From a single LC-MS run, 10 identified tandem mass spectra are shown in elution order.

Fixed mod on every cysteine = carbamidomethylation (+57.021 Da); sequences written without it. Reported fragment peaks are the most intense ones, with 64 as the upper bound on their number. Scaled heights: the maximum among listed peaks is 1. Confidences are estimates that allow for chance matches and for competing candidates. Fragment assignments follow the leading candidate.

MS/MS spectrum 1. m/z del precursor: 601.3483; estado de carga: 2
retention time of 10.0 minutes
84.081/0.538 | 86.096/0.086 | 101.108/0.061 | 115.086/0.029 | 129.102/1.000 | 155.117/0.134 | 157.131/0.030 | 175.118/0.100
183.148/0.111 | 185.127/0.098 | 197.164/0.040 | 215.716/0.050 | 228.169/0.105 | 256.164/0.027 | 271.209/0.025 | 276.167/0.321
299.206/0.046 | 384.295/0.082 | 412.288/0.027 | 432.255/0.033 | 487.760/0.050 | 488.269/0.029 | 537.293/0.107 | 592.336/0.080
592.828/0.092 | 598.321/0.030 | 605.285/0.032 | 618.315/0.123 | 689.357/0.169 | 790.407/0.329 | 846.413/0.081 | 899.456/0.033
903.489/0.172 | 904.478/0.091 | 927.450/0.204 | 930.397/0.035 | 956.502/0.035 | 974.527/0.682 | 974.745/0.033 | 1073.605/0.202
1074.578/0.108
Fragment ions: y3 +REK at 432.255, y5 +GE at 618.315, y6 +A at 689.357, y7 +T at 790.407, y8 +L at 903.489, y9 +A at 974.527, y9^2 at 487.760, y10 +V at 1073.605, y10^2 at 537.293, b2 +KV at 228.169, b3 +A at 299.206, b4 +L at 412.288, y1-18 at 129.102, y9-18 at 956.502, a1 at 101.108, a3 at 271.209, a4 at 384.295, p-18^2 at 592.336, p-17^2 at 592.828, internal AL-28 at 157.131, internal AL at 185.127, imm K-17 at 84.081, imm L/I at 86.096
Top hit: KVALTAGEREK - near certain
Modified residues: none | Elemental formula: C51H92N16O17 | Monoisotopic mass: 1200.6826 Da | Precursor error: -0.5 ppm | Explained intensity: 74% | Organism: Frankia alni

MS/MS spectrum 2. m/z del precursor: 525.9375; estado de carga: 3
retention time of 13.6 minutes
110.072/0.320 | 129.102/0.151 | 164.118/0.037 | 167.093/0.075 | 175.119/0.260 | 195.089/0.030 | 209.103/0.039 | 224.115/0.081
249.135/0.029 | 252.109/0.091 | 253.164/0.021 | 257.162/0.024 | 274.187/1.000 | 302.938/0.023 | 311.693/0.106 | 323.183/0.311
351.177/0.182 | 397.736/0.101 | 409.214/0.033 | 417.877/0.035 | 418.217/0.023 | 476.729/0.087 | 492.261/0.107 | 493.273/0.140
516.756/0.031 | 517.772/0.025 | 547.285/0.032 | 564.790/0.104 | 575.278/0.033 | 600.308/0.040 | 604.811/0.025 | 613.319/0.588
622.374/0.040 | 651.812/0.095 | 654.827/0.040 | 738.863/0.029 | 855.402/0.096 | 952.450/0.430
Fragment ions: y1 +R at 175.119, y2 +V at 274.187, y5 +SAD at 547.285, y11^2 at 564.790, y12^2 +P at 613.319, y15^2 +GGH at 738.863, b4 at 351.177, b14^2 at 651.812, y2-17 at 257.162, y12-17^2 at 604.811, a2 at 129.102, a4 at 323.183, internal GH-28 at 167.093, internal GH at 195.089, internal GGH at 252.109, imm H at 110.072
Top hit: VGGHPPGGVRDSADVR - very likely
Modified residues: none | Elemental formula: C65H106N24O22 | Monoisotopic mass: 1574.7914 Da | Precursor error: -0.4 ppm | Explained intensity: 67% | Organism: Frankia alni

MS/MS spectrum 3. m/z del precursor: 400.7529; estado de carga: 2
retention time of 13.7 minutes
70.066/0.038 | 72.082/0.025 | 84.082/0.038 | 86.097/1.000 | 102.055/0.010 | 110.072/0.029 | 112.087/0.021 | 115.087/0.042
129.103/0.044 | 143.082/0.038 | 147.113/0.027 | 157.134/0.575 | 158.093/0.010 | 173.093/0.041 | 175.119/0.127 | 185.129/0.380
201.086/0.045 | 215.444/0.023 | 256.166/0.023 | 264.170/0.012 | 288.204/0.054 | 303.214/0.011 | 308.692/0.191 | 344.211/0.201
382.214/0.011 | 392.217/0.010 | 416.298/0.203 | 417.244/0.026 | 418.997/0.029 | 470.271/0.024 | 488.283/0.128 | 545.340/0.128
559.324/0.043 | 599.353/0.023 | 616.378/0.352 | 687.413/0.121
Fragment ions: y1 +K at 147.113, y2 +R at 303.214, y3 +L at 416.298, y4 +E at 545.340, y5 +A at 616.378, y5^2 at 308.692, y6 +A at 687.413, y6^2 at 344.211, b2 +LA at 185.129, b3 +A at 256.166, y1-18 at 129.103, y4-18^2 at 264.170, y5-17 at 599.353, a2 at 157.134, internal AA-28 at 115.087, internal AA at 143.082, internal AE-28 at 173.093, internal AE at 201.086, internal AELR at 470.271, imm K-17 at 84.082, imm L/I at 86.097, imm E at 102.055, imm R-17 at 112.087
Top hit: LAAELRK - very likely / LAAIEKR - long shot
Modified residues: none | Elemental formula: C35H65N11O10 | Monoisotopic mass: 799.4916 Da | Precursor error: -0.4 ppm | Explained intensity: 87% | Organism: Frankia alni

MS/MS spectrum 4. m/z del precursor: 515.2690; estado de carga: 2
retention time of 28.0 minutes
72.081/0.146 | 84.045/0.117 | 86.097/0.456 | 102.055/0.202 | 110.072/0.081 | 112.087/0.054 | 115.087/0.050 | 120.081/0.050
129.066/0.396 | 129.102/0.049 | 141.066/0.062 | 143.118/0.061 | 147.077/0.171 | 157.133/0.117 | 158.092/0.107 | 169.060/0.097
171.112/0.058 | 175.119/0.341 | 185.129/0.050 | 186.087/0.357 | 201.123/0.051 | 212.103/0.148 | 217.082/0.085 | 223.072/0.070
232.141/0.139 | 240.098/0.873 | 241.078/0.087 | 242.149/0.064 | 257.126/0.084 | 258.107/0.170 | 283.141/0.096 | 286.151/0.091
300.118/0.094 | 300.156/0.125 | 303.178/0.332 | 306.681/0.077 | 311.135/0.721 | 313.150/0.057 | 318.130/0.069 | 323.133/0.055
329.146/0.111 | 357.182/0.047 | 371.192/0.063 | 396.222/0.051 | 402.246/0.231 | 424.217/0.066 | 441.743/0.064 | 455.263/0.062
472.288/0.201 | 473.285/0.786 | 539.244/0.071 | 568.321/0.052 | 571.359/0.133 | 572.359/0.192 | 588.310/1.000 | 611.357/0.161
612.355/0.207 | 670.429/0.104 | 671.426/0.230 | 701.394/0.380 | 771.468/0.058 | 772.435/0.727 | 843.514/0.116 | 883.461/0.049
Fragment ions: y1 +R at 175.119, y2 +G at 232.141, y3 +A at 303.178, y4 +V at 402.246, y5 +A at 473.285, y6 +D at 588.310, y7 +L at 701.394, y8 +A at 772.435, b2 +EQ at 258.107, b3 +A at 329.146, y1-17 at 158.092, y3-17 at 286.151, y9-17 at 883.461, y9-18^2 at 441.743, b2-18 at 240.098, b3-18 at 311.135, b4-18 at 424.217, b5-18 at 539.244, a1 at 102.055, internal AG at 129.066, internal AV-28 at 143.118, internal AL-28 at 157.133, internal AV at 171.112, internal AL at 185.129, internal AVA at 242.149, internal ALD at 300.156, internal ALDA at 371.192, imm V at 72.081, imm E-18 at 84.045, imm L/I at 86.097, imm R-17 at 112.087
Top hit: EQALDAVAGR - near certain
Modified residues: none | Elemental formula: C42H72N14O16 | Monoisotopic mass: 1028.5251 Da | Precursor error: -1.6 ppm | Explained intensity: 70% | Organism: Frankia alni
Further peaks fit a co-eluting peptide: ANATVVPTVR/2 at m/z 514.30, with b2 at 186.087, b3 at 257.126, y4 at 472.288, y5 at 571.359, y6 at 670.429, y7 at 771.468

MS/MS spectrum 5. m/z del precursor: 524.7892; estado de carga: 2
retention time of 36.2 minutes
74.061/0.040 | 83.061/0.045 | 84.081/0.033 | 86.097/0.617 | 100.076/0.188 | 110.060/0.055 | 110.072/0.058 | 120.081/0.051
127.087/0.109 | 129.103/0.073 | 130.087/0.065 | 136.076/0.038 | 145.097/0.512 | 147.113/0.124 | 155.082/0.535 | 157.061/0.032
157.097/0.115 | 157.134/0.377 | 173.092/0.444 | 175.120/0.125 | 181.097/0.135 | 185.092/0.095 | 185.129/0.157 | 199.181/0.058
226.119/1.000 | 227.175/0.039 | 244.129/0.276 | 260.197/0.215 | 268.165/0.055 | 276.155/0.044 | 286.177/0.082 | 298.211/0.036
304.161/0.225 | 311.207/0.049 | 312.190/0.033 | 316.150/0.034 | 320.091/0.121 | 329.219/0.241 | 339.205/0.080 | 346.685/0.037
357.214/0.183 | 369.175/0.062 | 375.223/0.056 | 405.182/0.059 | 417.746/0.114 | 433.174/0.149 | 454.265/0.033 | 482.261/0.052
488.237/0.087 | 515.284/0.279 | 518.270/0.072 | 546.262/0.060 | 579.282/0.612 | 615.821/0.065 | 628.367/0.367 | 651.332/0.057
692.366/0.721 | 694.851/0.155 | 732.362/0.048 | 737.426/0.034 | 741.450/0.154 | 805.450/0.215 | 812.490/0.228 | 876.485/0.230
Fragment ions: y1 +K at 147.113, y2 +I at 260.197, y3 +D at 375.223, y5 +GM[+15.9949] at 579.282, y6 +L at 692.366, y6^2 at 346.685, y7 +I at 805.450, y8 +A at 876.485, b2 +AT at 173.092, b3 +A at 244.129, b4 +I at 357.214, y1-18 at 129.103, y1-17 at 130.087, y5-64 at 515.284, y6-64 at 628.367, y7-64 at 741.450, y8-64 at 812.490, b2-18 at 155.082, b3-18 at 226.119, b4-18 at 339.205, a2 at 145.097, a4 at 329.219, internal AI-28 at 157.134, internal AI at 185.129, internal IL-28 at 199.181, internal IL at 227.175, internal TAI-18 at 268.165, internal TAI at 286.177, internal AIL at 298.211, internal GM[+15.9949]D at 320.091, internal LGM[+15.9949]D at 433.174, imm T at 74.061, imm K-17 at 84.081, imm L/I at 86.097
Top hit: ATAILGM[+15.9949]DIK - near certain
Modified residues: oxidation on M7 | Elemental formula: C45H81N11O15S | Monoisotopic mass: 1047.5634 Da | Precursor error: +0.4 ppm | Explained intensity: 78% | Organism: Frankia alni

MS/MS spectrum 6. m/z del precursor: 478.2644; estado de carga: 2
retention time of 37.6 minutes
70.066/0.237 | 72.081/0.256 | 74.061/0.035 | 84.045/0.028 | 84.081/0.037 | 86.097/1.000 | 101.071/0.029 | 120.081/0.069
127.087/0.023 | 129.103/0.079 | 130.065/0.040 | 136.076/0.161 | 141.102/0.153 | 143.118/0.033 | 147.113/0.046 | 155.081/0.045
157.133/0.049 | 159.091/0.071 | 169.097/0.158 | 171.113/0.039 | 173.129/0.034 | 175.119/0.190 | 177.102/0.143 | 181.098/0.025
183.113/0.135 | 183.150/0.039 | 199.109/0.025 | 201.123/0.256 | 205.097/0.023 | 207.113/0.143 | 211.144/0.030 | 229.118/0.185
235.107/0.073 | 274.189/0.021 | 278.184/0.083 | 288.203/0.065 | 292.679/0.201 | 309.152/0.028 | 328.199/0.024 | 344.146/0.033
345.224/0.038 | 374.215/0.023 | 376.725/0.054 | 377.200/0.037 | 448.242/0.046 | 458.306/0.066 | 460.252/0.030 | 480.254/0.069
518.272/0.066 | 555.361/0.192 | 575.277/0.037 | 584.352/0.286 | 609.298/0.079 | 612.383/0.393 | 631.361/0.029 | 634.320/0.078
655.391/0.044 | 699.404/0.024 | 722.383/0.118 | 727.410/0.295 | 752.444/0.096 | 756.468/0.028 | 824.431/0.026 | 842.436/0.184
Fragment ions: y1 +R at 175.119, y2 +L at 288.203, y4 +GL at 458.306, y5 +P at 555.361, y5^2 at 278.184, y6 +G at 612.383, y7 +D at 727.410, y8 +D at 842.436, b2 +LD at 229.118, b3 +D at 344.146, y8-18 at 824.431, a2 at 201.123, internal GP-28 at 127.087, internal GL-28 at 143.118, internal GP at 155.081, internal GL at 171.113, imm P at 70.066, imm L/I at 86.097
Top hit: LDDGPGLLR - near certain
Modified residues: none | Elemental formula: C41H70N12O14 | Monoisotopic mass: 954.5134 Da | Precursor error: +0.8 ppm | Explained intensity: 50% | Organism: Frankia alni
Further peaks fit a co-eluting peptide: FRVDLTQDDAVR/3 at m/z 478.92, with y2 at 274.189, y3 at 345.224, y4 at 460.252, b4 at 518.272, y5 at 575.277

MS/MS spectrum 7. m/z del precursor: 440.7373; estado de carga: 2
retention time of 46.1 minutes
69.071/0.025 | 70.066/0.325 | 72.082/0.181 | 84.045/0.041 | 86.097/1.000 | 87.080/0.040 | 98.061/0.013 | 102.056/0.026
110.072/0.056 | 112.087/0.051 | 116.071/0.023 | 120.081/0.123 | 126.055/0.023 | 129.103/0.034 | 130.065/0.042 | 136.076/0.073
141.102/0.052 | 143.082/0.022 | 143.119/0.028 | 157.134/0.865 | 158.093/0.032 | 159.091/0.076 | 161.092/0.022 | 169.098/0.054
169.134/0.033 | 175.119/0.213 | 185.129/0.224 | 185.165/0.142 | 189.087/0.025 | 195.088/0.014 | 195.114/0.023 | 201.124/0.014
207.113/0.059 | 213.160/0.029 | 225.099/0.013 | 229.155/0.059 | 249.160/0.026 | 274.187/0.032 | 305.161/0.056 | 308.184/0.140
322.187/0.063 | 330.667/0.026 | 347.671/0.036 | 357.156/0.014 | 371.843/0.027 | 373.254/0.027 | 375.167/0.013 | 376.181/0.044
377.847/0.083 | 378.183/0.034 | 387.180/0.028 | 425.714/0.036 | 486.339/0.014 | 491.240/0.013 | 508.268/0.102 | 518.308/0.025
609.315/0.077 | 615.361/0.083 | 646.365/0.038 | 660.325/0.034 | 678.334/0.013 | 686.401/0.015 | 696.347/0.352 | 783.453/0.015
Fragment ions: y1 +R at 175.119, y2 +F at 322.187, y3 +W at 508.268, y4 +T at 609.315, y4^2 at 305.161, y5 +S at 696.347, b2 +AL at 185.129, y1-17 at 158.093, y3-17 at 491.240, y5-18 at 678.334, a2 at 157.134, internal ST-28 at 161.092, internal ST at 189.087, internal LS at 201.124, internal STW-18 at 357.156, internal STW at 375.167, imm L/I at 86.097, imm R-17 at 112.087, imm F at 120.081, imm W at 159.091
Top hit: ALSTWFR - near certain
Modified residues: none | Elemental formula: C42H61N11O10 | Monoisotopic mass: 879.4603 Da | Precursor error: -0.3 ppm | Explained intensity: 60% | Organism: Frankia alni

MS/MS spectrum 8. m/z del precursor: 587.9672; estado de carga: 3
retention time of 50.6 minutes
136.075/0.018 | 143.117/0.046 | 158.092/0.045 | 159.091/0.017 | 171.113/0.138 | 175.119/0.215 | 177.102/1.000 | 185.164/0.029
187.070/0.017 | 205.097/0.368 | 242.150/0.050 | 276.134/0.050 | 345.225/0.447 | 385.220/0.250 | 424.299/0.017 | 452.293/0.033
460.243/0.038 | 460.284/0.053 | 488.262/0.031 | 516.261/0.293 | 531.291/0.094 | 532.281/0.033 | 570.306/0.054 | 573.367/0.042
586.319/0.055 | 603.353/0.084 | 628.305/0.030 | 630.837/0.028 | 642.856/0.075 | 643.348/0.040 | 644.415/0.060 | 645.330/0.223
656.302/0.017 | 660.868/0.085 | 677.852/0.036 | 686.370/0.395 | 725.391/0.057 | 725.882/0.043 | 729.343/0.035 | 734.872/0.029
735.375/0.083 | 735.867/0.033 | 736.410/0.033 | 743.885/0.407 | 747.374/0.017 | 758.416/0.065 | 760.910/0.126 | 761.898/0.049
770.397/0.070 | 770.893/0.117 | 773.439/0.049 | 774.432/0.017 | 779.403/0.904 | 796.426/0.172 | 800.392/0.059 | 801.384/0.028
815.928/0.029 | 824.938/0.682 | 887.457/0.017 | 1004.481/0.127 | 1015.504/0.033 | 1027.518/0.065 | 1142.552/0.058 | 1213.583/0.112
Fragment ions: y1 +R at 175.119, y3 +GI at 345.225, y5 +AD at 531.291, y6 +N at 645.330, y7 +I at 758.416, y8 +E at 887.457, y10^2 +RQ at 586.319, y11^2 +L at 642.856, y12^2 +S at 686.370, y13^2 +D at 743.885, y14^2 +A at 779.403, b2 +GF at 205.097, b3 +A at 276.134, b7 at 747.374, b9 +QE at 1004.481, y1-17 at 158.092, y6-17 at 628.305, y12-17^2 at 677.852, y13-18^2 at 734.872, y13-17^2 at 735.375, y14-18^2 at 770.397, y14-17^2 at 770.893, b14-17^2 at 729.343, a2 at 177.102, internal GI-28 at 143.117, internal GI at 171.113, internal AD at 187.070
Top hit: GFADSLRQEINADGIR - near certain
Modified residues: none | Elemental formula: C74H120N24O26 | Monoisotopic mass: 1760.8806 Da | Precursor error: -0.4 ppm | Explained intensity: 64% | Organism: Frankia alni

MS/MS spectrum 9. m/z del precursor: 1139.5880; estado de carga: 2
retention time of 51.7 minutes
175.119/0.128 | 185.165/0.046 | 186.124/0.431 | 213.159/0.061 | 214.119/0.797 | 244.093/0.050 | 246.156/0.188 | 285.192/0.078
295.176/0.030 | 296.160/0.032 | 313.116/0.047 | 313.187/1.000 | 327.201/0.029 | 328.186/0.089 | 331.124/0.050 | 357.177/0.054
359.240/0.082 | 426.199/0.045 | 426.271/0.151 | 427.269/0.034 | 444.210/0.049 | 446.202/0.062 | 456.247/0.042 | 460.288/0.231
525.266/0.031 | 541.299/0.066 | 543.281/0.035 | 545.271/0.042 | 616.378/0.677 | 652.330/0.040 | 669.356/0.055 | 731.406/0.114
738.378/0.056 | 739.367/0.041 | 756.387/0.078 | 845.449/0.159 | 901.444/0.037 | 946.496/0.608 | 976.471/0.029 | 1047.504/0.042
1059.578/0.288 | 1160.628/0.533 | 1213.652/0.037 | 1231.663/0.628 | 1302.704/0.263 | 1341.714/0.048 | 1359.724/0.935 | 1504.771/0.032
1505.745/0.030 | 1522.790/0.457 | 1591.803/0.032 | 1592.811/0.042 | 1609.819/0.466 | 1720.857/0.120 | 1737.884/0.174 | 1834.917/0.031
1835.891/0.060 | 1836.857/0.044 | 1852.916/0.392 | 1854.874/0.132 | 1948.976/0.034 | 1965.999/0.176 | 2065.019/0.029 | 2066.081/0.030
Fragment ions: y1 +R at 175.119, y2 +A at 246.156, y3 +I at 359.240, y4 +T at 460.288, y6 +GV at 616.378, y7 +D at 731.406, y8 +N at 845.449, y9 +T at 946.496, y10 +I at 1059.578, y11 +T at 1160.628, y12 +A at 1231.663, y13 +A at 1302.704, y14 +G at 1359.724, y15 +Y at 1522.790, y16 +S at 1609.819, y17 +Q at 1737.884, y18 +D at 1852.916, y19 +I at 1965.999, b2 +NV at 214.119, b3 +V at 313.187, b4 +I at 426.271, b5 +D at 541.299, b6 +Q at 669.356, b7 +S at 756.387, b9 +YG at 976.471, b10 +A at 1047.504, y12-18 at 1213.652, y14-18 at 1341.714, y15-18 at 1504.771, y16-18 at 1591.803, y17-17 at 1720.857, y18-17 at 1835.891, y19-17 at 1948.976, b3-18 at 295.176, b3-17 at 296.160, b6-17 at 652.330, b7-18 at 738.378, b7-17 at 739.367, b8-18 at 901.444, a2 at 186.124, a3 at 285.192, internal VI-28 at 185.165, internal VI at 213.159, internal DQ at 244.093, internal DQS-18 at 313.116, internal VID at 328.186, internal DQS at 331.124, internal IDQ at 357.177, internal IDQS at 444.210, internal VIDQ at 456.247, y16-18 13C at 1592.811
Top hit: NVVIDQSYGAATITNDGVTIAR - near certain
Modified residues: none | Elemental formula: C97H160N28O35 | Monoisotopic mass: 2277.1601 Da | Precursor error: +0.6 ppm | Explained intensity: 95% | Organism: Frankia alni

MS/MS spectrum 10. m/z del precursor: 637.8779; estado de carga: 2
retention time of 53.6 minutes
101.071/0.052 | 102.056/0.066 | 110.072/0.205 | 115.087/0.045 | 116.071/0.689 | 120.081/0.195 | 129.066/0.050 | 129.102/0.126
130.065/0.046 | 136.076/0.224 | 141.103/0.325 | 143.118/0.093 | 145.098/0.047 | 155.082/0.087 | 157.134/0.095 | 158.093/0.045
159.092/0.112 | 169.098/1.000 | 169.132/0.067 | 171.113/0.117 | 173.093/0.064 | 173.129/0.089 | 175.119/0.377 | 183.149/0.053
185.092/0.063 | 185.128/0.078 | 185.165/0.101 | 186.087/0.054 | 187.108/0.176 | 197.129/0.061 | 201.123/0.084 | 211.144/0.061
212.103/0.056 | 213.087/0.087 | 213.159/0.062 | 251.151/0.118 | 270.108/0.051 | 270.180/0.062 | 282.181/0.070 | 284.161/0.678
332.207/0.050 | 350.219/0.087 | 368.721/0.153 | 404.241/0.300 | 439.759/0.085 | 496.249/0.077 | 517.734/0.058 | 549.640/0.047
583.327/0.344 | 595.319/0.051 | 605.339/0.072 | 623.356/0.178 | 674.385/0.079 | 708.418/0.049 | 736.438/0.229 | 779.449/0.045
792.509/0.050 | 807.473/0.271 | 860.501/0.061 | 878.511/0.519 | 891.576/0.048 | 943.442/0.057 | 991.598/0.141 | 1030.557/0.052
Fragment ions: y1 +P at 116.071, y2 +A at 187.108, y3 +P at 284.161, b2 +HL at 251.151, b3 +V at 350.219, b6 +TTA at 623.356, b7 +L at 736.438, b7^2 at 368.721, b8 +A at 807.473, b8^2 at 404.241, b9 +A at 878.511, b9^2 at 439.759, b10 +L at 991.598, y2-18 at 169.098, b3-18 at 332.207, b6-18 at 605.339, b9-18 at 860.501, internal TA-28 at 145.098, internal TA-18 at 155.082, internal AL-28 at 157.134, internal TA at 173.093, internal VT-28 at 173.129, internal LP-28 at 183.149, internal AL at 185.128, internal LV-28 at 185.165, internal VT at 201.123, internal LP at 211.144, internal LV at 213.159, internal ALP at 282.181, imm H at 110.072
Top hit: HLVTTALAALPAP - near certain
Modified residues: none | Elemental formula: C59H99N15O16 | Monoisotopic mass: 1273.7394 Da | Precursor error: +1.4 ppm | Explained intensity: 64% | Organism: Frankia alni

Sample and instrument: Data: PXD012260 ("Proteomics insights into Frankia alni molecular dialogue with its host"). Material from Frankia alni ACN14a was analysed. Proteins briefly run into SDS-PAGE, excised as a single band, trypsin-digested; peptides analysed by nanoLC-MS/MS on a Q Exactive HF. Peptides were produced with trypsin as the protease.